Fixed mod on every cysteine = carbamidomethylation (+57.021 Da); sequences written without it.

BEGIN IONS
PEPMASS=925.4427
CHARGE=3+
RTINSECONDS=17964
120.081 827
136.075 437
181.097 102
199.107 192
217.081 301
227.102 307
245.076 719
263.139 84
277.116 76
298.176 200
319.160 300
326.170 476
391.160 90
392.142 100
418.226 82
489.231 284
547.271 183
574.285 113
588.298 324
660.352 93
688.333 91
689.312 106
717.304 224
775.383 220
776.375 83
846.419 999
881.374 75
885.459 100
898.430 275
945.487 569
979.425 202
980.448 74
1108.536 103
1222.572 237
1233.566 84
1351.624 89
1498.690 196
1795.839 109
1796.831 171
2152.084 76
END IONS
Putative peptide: DEFPEVYVPTVFENYVADIEVDGK
Probability: 0.55
Alternatives: DQ[+0.9840]FPEVYVPTVFENYVADIEVDGK (confidence 0.35)
Matched peaks, taking the likeliest candidate:
120.081 immonium F
136.075 immonium Y
181.097 int PT-H2O
199.107 int PT
217.081 a2
227.102 int PE
245.076 b2
263.139 int VY
277.116 int EF
298.176 int VPT
319.160 y3
326.170 int PEV
391.160 int FEN
392.142 b3
418.226 y4
489.231 int PEVY
547.271 y5
574.285 int PTVFE
588.298 int PEVYV
660.352 y6
689.312 a6
717.304 b6
775.383 y7
846.419 y8
898.430 y16++
945.487 y9
979.425 b8
1108.536 y10
1222.572 y11
1351.624 y12
1498.690 y13
1795.839 y16
1796.831 y16 isotope

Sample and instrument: The sample was taken from Homo sapiens. Experimental condition: fraction: 06. The digesting enzyme was trypsin. These are HCD spectra.